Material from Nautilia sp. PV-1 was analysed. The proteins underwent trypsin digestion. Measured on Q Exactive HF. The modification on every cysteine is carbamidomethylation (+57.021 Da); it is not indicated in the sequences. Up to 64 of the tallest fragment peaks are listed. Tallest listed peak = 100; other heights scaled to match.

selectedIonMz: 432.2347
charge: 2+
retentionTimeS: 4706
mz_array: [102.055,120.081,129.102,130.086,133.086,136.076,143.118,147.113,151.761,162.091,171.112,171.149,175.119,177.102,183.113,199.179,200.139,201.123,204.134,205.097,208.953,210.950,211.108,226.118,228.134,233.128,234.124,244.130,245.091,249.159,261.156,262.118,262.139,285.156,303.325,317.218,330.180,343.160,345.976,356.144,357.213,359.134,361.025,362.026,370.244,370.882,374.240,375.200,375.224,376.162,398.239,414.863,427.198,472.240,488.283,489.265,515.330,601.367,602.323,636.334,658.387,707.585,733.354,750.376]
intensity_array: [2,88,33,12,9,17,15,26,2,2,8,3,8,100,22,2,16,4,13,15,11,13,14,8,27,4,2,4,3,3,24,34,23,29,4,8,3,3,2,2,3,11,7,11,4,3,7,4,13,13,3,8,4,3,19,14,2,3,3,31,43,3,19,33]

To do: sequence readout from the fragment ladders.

Precursor: m/z 432.2347; charge: 2+; neutral mass: 862.455 Da.

The y ions, taken from the C-terminus, build up from water plus a proton (19.018):
y1 147.113: +128.095 = K
y2 262.139: +115.026 = D
y3 375.224: +113.085 = L/I
y4 489.265: +114.041 = N
y5 636.334: +147.069 = F
y6 750.376: +114.042 = N
Difference between MH+ and the last y ion: 113.09 = L/I

b series, N-terminal end first, starting from the mass of a proton (1.007):
b2 228.134: +227.127 = a gap consistent with A + R, or L/I + N, or Q + V
b3 375.200: +147.066 = F
b5 602.323: +227.123 = a gap consistent with A + R, or L/I + N, or Q + V
From the end of the b ladder to the whole peptide (MH+, less water): 243.13 = a gap consistent with D + K, or R + S

The matched peptide is LNFNLDK, calculated mass 862.455 Da. The mass differences alone cannot distinguish L from I.

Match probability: 0.99
Fragment matches: F immonium (120.081), y1-H2O (129.102), y1-NH3 (130.086), y1 (147.113), a2 (200.139), b2-NH3 (211.108), b2 (228.134), y2-H2O (244.130), y2 (262.139), internal NLD (343.160), y3-H2O (357.213), b3 (375.200), y3 (375.224), internal NFN (376.162), y4-NH3 (472.240), y4 (489.265), b5 (602.323), y5 (636.334), y6-NH3 (733.354), y6 (750.376)
Apparently also in the isolation window: GFGININK (2+, m/z 431.74): b2 (205.097), y2 (261.156), b3 (262.118), y3 (374.240), y4 (488.283), y5 (601.367), y6 (658.387)